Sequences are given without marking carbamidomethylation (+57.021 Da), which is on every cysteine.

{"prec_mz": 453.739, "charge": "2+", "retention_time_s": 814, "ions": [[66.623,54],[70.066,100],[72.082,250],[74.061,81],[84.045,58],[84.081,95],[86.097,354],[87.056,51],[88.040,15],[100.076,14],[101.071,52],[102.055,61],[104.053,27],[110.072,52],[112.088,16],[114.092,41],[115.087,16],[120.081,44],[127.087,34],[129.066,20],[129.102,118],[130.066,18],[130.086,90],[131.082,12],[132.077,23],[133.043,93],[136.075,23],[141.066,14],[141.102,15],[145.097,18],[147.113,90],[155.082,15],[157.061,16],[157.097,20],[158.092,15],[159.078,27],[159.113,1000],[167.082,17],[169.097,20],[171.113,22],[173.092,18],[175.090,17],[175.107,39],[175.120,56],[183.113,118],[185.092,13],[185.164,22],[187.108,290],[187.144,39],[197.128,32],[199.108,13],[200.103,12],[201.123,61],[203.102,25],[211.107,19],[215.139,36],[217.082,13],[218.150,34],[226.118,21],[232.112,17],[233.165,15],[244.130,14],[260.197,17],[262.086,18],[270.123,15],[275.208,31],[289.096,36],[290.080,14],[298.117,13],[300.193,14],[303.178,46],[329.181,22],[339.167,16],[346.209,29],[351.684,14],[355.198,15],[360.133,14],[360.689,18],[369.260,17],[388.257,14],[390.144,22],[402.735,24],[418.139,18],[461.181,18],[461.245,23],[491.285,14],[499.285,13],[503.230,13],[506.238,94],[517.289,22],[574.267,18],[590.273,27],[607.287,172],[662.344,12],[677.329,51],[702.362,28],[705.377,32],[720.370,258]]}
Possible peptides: {"SVLTCQAK": "99%"}
Theoretical neutral mass: 905.4641 Da | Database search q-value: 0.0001 | Source protein: DNA-directed RNA polymerase subunit beta' (rpoC, Q1D7U2) | Precursor neutral mass: 905.463 Da
Identified fragments: 147.113 -> y1; 218.150 -> y2; 346.209 -> y3; 506.238 -> y4; 607.287 -> y5; 720.370 -> y6; 360.689 -> y6++; 187.108 -> b2; 300.193 -> b3; 129.102 -> y1-H2O; 130.086 -> y1-NH3; 201.123 -> y2-NH3; 329.181 -> y3-NH3; 702.362 -> y6-H2O; 351.684 -> y6-H2O++; 169.097 -> b2-H2O; 159.113 -> a2; 187.144 -> internal LT-CO; 197.128 -> internal LT-H2O; 200.103 -> internal QA; 215.139 -> internal LT; 262.086 -> internal TC; 289.096 -> internal CQ; 360.133 -> internal CQA; 390.144 -> internal TCQ; 461.181 -> internal TCQA; 503.230 -> internal LTCQ; 72.082 -> imm(V); 74.061 -> imm(T); 84.045 -> imm(Q-NH3); 84.081 -> imm(K-NH3); 86.097 -> imm(L/I); 101.071 -> imm(Q); 133.043 -> imm(C(cam))

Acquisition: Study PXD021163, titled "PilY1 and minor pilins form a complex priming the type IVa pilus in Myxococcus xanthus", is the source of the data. The material is from Myxococcus xanthus DK 1622. Conditions of this sample: strain: DK1622 derivative. Enzyme used for proteolysis: trypsin. Acquired on Q Exactive.